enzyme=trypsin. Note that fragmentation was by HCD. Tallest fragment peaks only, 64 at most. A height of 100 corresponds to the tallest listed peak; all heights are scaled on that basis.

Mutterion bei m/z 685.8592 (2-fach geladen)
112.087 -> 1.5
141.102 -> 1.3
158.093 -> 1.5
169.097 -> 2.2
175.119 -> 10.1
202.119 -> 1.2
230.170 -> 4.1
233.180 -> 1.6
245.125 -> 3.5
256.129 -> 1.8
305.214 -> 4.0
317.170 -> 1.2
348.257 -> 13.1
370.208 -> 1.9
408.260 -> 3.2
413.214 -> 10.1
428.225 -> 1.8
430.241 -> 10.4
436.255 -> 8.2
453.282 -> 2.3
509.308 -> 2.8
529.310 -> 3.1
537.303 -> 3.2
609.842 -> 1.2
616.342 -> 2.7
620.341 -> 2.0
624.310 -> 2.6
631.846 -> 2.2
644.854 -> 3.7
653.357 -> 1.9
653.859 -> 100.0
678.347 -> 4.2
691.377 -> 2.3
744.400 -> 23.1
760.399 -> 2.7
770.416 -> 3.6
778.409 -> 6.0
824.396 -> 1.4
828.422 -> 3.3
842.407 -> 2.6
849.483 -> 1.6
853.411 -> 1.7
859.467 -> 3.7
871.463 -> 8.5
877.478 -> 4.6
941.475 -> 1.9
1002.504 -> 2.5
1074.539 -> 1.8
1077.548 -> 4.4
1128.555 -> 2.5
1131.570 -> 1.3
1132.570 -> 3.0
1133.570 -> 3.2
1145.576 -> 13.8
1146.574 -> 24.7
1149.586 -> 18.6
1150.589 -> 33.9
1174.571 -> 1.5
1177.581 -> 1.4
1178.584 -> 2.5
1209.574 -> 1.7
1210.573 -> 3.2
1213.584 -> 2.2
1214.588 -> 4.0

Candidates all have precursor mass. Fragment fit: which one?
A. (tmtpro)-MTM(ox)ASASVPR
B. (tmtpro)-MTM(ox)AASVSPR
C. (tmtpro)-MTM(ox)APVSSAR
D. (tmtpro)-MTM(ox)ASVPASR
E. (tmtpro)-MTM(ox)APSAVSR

D, which is (tmtpro)-MTM(ox)ASVPASR. b and y ions matched to peaks: 6 for A, 4 for B, 4 for C, 8 for D and 4 for E.

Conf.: 0.99
Fragment ions: 175.119 = y1+, 430.241 = y4+, 529.310 = y5+, 616.342 = y6+, 436.255 = b1+, 537.303 = b2+, 842.407 = b5+, 941.475 = b6+, 158.093 = y1-NH3+, 245.125 = y2-NH3+, 413.214 = y4-NH3+, 770.416 = y8-CH4SO+, 871.463 = y9-CH4SO+, 620.341 = b3-CH4SO+, 691.377 = b4-CH4SO+, 778.409 = b5-CH4SO+, 824.396 = b5-H2O+, 877.478 = b6-CH4SO+, 1178.584 = b9-H2O+, 408.260 = a1+, 509.308 = a2+, 653.859 = precursor-CH4SO++, 112.087 = imm. R-NH3, 305.214 = cleaved tag